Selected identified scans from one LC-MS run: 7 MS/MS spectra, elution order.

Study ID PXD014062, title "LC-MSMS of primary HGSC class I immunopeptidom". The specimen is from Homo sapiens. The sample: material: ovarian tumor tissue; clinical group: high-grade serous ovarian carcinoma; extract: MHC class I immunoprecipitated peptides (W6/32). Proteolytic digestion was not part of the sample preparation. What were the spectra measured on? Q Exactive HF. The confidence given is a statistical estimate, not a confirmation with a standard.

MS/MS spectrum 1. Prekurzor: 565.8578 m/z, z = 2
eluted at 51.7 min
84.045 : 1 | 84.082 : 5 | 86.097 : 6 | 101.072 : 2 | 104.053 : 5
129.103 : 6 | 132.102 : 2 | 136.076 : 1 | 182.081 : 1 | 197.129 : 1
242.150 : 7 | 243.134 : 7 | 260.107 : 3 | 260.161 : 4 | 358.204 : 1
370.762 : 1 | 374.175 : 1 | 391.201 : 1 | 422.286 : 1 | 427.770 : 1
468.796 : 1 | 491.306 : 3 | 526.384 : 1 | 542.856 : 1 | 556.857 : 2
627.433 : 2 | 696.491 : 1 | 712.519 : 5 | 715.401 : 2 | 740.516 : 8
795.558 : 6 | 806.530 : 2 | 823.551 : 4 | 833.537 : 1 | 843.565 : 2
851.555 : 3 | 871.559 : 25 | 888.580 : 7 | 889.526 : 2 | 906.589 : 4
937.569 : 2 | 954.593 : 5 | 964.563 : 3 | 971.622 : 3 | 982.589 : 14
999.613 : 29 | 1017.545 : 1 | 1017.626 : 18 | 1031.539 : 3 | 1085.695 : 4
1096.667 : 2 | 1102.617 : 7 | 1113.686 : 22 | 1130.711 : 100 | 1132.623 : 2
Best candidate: KIRKTIMQL
P(correct): 0.99
What each peak is:
84.045 : 1 = immonium Q-NH3 | 84.082 : 5 = immonium K-NH3 | 86.097 : 6 = immonium L/I | 101.072 : 2 = immonium Q | 104.053 : 5 = immonium M
129.103 : 6 = none | 132.102 : 2 = y1 | 136.076 : 1 = none | 182.081 : 1 = none | 197.129 : 1 = none
242.150 : 7 = y2-H2O | 243.134 : 7 = y2-NH3 | 260.107 : 3 = none | 260.161 : 4 = y2 | 358.204 : 1 = none
370.762 : 1 = b6++ | 374.175 : 1 = y3-NH3 | 391.201 : 1 = y3 | 422.286 : 1 = none | 427.770 : 1 = b7-NH3++
468.796 : 1 = none | 491.306 : 3 = b8-H2O++ | 526.384 : 1 = b4 | 542.856 : 1 = none | 556.857 : 2 = prec-H2O++
627.433 : 2 = b5 | 696.491 : 1 = none | 712.519 : 5 = a6 | 715.401 : 2 = none | 740.516 : 8 = b6
795.558 : 6 = none | 806.530 : 2 = none | 823.551 : 4 = none | 833.537 : 1 = none | 843.565 : 2 = a7
851.555 : 3 = none | 871.559 : 25 = b7 | 888.580 : 7 = none | 889.526 : 2 = y7 | 906.589 : 4 = none
937.569 : 2 = none | 954.593 : 5 = none | 964.563 : 3 = none | 971.622 : 3 = a8 | 982.589 : 14 = b8-NH3
999.613 : 29 = b8 | 1017.545 : 1 = none | 1017.626 : 18 = none | 1031.539 : 3 = none | 1085.695 : 4 = none
1096.667 : 2 = none | 1102.617 : 7 = none | 1113.686 : 22 = none | 1130.711 : 100 = prec | 1132.623 : 2 = none

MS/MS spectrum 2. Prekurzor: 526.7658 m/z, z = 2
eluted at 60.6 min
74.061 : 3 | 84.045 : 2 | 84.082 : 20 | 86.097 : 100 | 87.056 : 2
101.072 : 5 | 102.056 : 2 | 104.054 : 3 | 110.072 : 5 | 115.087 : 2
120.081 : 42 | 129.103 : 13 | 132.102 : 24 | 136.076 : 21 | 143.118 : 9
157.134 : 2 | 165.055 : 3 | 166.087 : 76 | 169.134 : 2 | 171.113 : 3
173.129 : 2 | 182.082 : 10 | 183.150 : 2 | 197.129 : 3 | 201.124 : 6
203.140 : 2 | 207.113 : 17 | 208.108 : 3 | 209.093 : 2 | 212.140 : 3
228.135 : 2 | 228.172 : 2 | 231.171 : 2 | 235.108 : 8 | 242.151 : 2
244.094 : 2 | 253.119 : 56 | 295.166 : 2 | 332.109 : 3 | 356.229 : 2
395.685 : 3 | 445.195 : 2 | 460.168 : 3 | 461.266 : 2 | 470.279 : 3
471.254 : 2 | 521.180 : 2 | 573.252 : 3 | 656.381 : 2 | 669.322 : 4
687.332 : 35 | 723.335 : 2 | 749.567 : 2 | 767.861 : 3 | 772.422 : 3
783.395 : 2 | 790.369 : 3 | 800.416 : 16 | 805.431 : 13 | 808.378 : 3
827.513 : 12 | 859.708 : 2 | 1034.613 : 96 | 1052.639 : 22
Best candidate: KVQDSEISF
P(correct): 0.99
What each peak is:
74.061 : 3 = none | 84.045 : 2 = immonium E-H2O | 84.082 : 20 = immonium K-NH3 | 86.097 : 100 = immonium L/I | 87.056 : 2 = none
101.072 : 5 = immonium Q | 102.056 : 2 = immonium E | 104.054 : 3 = none | 110.072 : 5 = none | 115.087 : 2 = none
120.081 : 42 = immonium F | 129.103 : 13 = none | 132.102 : 24 = none | 136.076 : 21 = none | 143.118 : 9 = none
157.134 : 2 = none | 165.055 : 3 = none | 166.087 : 76 = y1 | 169.134 : 2 = none | 171.113 : 3 = none
173.129 : 2 = internal IS-CO | 182.082 : 10 = none | 183.150 : 2 = none | 197.129 : 3 = none | 201.124 : 6 = internal IS
203.140 : 2 = none | 207.113 : 17 = none | 208.108 : 3 = none | 209.093 : 2 = none | 212.140 : 3 = none
228.135 : 2 = internal VQ | 228.172 : 2 = b2 | 231.171 : 2 = none | 235.108 : 8 = y2-H2O | 242.151 : 2 = none
244.094 : 2 = internal QD | 253.119 : 56 = y2 | 295.166 : 2 = none | 332.109 : 3 = internal DSE | 356.229 : 2 = b3
395.685 : 3 = none | 445.195 : 2 = internal DSEI | 460.168 : 3 = internal QDSE | 461.266 : 2 = none | 470.279 : 3 = none
471.254 : 2 = b4 | 521.180 : 2 = none | 573.252 : 3 = none | 656.381 : 2 = none | 669.322 : 4 = b6-H2O
687.332 : 35 = b6 | 723.335 : 2 = none | 749.567 : 2 = none | 767.861 : 3 = none | 772.422 : 3 = a7
783.395 : 2 = b7-NH3 | 790.369 : 3 = none | 800.416 : 16 = b7 | 805.431 : 13 = none | 808.378 : 3 = none
827.513 : 12 = none | 859.708 : 2 = none | 1034.613 : 96 = none | 1052.639 : 22 = none

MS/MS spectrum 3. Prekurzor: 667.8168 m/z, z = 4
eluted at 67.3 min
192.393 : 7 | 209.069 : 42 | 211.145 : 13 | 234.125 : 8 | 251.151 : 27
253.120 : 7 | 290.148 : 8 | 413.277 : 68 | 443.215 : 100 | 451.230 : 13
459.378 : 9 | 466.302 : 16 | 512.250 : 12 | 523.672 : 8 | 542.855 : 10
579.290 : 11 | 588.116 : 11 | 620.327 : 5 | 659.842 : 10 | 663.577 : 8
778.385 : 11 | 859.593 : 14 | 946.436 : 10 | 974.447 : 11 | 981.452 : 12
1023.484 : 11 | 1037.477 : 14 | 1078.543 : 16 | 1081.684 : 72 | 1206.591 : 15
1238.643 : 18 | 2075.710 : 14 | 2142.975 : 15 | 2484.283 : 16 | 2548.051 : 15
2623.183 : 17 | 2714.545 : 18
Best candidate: IHEAQQAMDIHFHSPAFQHPPTE
P(correct): 0.90
What each peak is:
192.393 : 7 = none | 209.069 : 42 = none | 211.145 : 13 = none | 234.125 : 8 = none | 251.151 : 27 = b2
253.120 : 7 = none | 290.148 : 8 = b5++ | 413.277 : 68 = none | 443.215 : 100 = y4 | 451.230 : 13 = b4
459.378 : 9 = none | 466.302 : 16 = none | 512.250 : 12 = y9++ | 523.672 : 8 = none | 542.855 : 10 = none
579.290 : 11 = b5 | 588.116 : 11 = none | 620.327 : 5 = none | 659.842 : 10 = none | 663.577 : 8 = none
778.385 : 11 = b7 | 859.593 : 14 = none | 946.436 : 10 = none | 974.447 : 11 = none | 981.452 : 12 = y17++
1023.484 : 11 = y9 | 1037.477 : 14 = none | 1078.543 : 16 = none | 1081.684 : 72 = none | 1206.591 : 15 = none
1238.643 : 18 = none | 2075.710 : 14 = none | 2142.975 : 15 = none | 2484.283 : 16 = none | 2548.051 : 15 = none
2623.183 : 17 = none | 2714.545 : 18 = none

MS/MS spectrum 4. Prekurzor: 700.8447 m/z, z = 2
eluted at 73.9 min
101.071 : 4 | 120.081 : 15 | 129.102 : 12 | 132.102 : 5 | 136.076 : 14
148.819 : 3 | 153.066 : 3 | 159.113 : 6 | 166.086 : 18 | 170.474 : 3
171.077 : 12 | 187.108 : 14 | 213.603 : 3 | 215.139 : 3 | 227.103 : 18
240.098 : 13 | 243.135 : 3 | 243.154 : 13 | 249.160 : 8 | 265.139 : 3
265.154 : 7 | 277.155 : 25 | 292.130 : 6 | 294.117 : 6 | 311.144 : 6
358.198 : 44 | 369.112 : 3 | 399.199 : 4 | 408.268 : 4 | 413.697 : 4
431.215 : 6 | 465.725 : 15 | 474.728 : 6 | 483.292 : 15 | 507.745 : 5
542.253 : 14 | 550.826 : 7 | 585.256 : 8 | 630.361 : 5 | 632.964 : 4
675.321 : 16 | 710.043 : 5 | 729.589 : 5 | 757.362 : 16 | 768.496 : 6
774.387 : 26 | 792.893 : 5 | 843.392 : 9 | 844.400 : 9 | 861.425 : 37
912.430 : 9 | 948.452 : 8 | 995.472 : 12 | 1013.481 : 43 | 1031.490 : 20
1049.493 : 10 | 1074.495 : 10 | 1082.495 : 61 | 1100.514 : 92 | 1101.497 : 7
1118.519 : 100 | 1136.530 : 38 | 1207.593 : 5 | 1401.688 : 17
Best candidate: QQRFDVSSTSVF
P(correct): 0.99
What each peak is:
101.071 : 4 = a1 | 120.081 : 15 = immonium F | 129.102 : 12 = none | 132.102 : 5 = none | 136.076 : 14 = none
148.819 : 3 = none | 153.066 : 3 = none | 159.113 : 6 = none | 166.086 : 18 = y1 | 170.474 : 3 = none
171.077 : 12 = none | 187.108 : 14 = none | 213.603 : 3 = none | 215.139 : 3 = none | 227.103 : 18 = none
240.098 : 13 = b2-NH3 | 243.135 : 3 = none | 243.154 : 13 = none | 249.160 : 8 = none | 265.139 : 3 = none
265.154 : 7 = y2 | 277.155 : 25 = none | 292.130 : 6 = none | 294.117 : 6 = none | 311.144 : 6 = none
358.198 : 44 = none | 369.112 : 3 = none | 399.199 : 4 = none | 408.268 : 4 = none | 413.697 : 4 = none
431.215 : 6 = b7++ | 465.725 : 15 = b8-H2O++ | 474.728 : 6 = b8++ | 483.292 : 15 = none | 507.745 : 5 = none
542.253 : 14 = none | 550.826 : 7 = none | 585.256 : 8 = none | 630.361 : 5 = none | 632.964 : 4 = none
675.321 : 16 = b5 | 710.043 : 5 = none | 729.589 : 5 = none | 757.362 : 16 = b6-NH3 | 768.496 : 6 = none
774.387 : 26 = b6 | 792.893 : 5 = none | 843.392 : 9 = none | 844.400 : 9 = b7-NH3 | 861.425 : 37 = b7
912.430 : 9 = none | 948.452 : 8 = b8 | 995.472 : 12 = none | 1013.481 : 43 = none | 1031.490 : 20 = b9-H2O
1049.493 : 10 = b9 | 1074.495 : 10 = none | 1082.495 : 61 = none | 1100.514 : 92 = none | 1101.497 : 7 = none
1118.519 : 100 = b10-H2O | 1136.530 : 38 = b10 | 1207.593 : 5 = none | 1401.688 : 17 = none

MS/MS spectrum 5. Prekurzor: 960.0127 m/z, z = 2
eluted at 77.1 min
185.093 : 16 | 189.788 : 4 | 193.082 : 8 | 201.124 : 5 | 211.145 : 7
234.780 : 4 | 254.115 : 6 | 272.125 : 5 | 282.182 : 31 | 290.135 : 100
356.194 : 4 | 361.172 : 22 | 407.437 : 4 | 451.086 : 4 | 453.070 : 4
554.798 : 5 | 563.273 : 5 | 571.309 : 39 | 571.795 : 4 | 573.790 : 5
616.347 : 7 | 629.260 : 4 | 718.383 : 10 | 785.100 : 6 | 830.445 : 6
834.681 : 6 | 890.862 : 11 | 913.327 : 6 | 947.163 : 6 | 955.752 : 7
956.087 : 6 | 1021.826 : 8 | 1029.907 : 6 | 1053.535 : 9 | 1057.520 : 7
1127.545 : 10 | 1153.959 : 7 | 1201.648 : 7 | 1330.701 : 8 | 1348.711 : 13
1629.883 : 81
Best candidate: VTVSSASTKGPSVFPLAPSS
P(correct): 0.90
What each peak is:
185.093 : 16 = internal PS | 189.788 : 4 = none | 193.082 : 8 = y2 | 201.124 : 5 = b2 | 211.145 : 7 = internal PL
234.780 : 4 = none | 254.115 : 6 = none | 272.125 : 5 = y3-H2O | 282.182 : 31 = b3-H2O | 290.135 : 100 = y3
356.194 : 4 = none | 361.172 : 22 = y4 | 407.437 : 4 = none | 451.086 : 4 = none | 453.070 : 4 = none
554.798 : 5 = none | 563.273 : 5 = none | 571.309 : 39 = y6 | 571.795 : 4 = none | 573.790 : 5 = none
616.347 : 7 = none | 629.260 : 4 = none | 718.383 : 10 = y7 | 785.100 : 6 = none | 830.445 : 6 = none
834.681 : 6 = none | 890.862 : 11 = none | 913.327 : 6 = none | 947.163 : 6 = none | 955.752 : 7 = none
956.087 : 6 = none | 1021.826 : 8 = none | 1029.907 : 6 = none | 1053.535 : 9 = none | 1057.520 : 7 = none
1127.545 : 10 = none | 1153.959 : 7 = none | 1201.648 : 7 = b13 | 1330.701 : 8 = b14-H2O | 1348.711 : 13 = b14
1629.883 : 81 = b17

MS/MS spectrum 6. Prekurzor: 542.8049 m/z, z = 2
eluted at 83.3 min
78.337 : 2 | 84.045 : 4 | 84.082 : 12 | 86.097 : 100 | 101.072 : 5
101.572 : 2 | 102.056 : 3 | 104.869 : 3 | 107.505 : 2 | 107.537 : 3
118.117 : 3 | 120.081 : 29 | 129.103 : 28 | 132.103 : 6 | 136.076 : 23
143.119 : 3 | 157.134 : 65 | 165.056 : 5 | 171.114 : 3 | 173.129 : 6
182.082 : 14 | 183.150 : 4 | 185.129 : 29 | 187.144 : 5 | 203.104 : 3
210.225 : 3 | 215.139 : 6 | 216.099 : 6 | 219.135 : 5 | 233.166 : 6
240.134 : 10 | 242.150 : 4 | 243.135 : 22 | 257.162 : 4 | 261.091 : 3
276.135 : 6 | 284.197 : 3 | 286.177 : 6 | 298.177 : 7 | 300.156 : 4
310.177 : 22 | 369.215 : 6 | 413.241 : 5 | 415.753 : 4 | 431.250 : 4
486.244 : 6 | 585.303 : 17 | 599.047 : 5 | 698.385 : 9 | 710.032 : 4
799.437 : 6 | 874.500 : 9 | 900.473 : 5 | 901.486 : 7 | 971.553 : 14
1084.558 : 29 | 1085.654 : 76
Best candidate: ALTTIFQKY
P(correct): 0.99
What each peak is:
78.337 : 2 = none | 84.045 : 4 = immonium Q-NH3 | 84.082 : 12 = immonium K-NH3 | 86.097 : 100 = immonium L/I | 101.072 : 5 = immonium Q
101.572 : 2 = none | 102.056 : 3 = none | 104.869 : 3 = none | 107.505 : 2 = none | 107.537 : 3 = none
118.117 : 3 = none | 120.081 : 29 = immonium F | 129.103 : 28 = none | 132.103 : 6 = none | 136.076 : 23 = immonium Y
143.119 : 3 = none | 157.134 : 65 = a2 | 165.056 : 5 = none | 171.114 : 3 = none | 173.129 : 6 = none
182.082 : 14 = y1 | 183.150 : 4 = none | 185.129 : 29 = b2 | 187.144 : 5 = internal LT-CO | 203.104 : 3 = internal TT
210.225 : 3 = none | 215.139 : 6 = internal LT | 216.099 : 6 = none | 219.135 : 5 = none | 233.166 : 6 = none
240.134 : 10 = none | 242.150 : 4 = none | 243.135 : 22 = none | 257.162 : 4 = internal QK | 261.091 : 3 = none
276.135 : 6 = internal FQ | 284.197 : 3 = none | 286.177 : 6 = b3 | 298.177 : 7 = none | 300.156 : 4 = none
310.177 : 22 = y2 | 369.215 : 6 = b4-H2O | 413.241 : 5 = none | 415.753 : 4 = none | 431.250 : 4 = none
486.244 : 6 = none | 585.303 : 17 = y4 | 599.047 : 5 = none | 698.385 : 9 = y5 | 710.032 : 4 = none
799.437 : 6 = y6 | 874.500 : 9 = none | 900.473 : 5 = y7 | 901.486 : 7 = none | 971.553 : 14 = none
1084.558 : 29 = none | 1085.654 : 76 = none

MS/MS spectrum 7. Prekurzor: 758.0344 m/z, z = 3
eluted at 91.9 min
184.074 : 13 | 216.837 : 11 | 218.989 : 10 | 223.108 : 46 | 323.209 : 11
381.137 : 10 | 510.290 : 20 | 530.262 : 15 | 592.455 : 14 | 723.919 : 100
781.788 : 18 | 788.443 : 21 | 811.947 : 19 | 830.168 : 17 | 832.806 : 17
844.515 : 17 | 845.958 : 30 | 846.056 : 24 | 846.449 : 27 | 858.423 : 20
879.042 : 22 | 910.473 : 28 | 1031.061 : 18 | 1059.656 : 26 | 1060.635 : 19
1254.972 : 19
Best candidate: YSSDEDEGGSSVTSILKTLRQ
P(correct): 0.90
What each peak is:
184.074 : 13 = none | 216.837 : 11 = none | 218.989 : 10 = none | 223.108 : 46 = a2 | 323.209 : 11 = y5++
381.137 : 10 = none | 510.290 : 20 = none | 530.262 : 15 = none | 592.455 : 14 = none | 723.919 : 100 = y14++
781.788 : 18 = none | 788.443 : 21 = y15++ | 811.947 : 19 = none | 830.168 : 17 = none | 832.806 : 17 = none
844.515 : 17 = none | 845.958 : 30 = y16++ | 846.056 : 24 = none | 846.449 : 27 = none | 858.423 : 20 = none
879.042 : 22 = none | 910.473 : 28 = y17++ | 1031.061 : 18 = none | 1059.656 : 26 = y9 | 1060.635 : 19 = none
1254.972 : 19 = none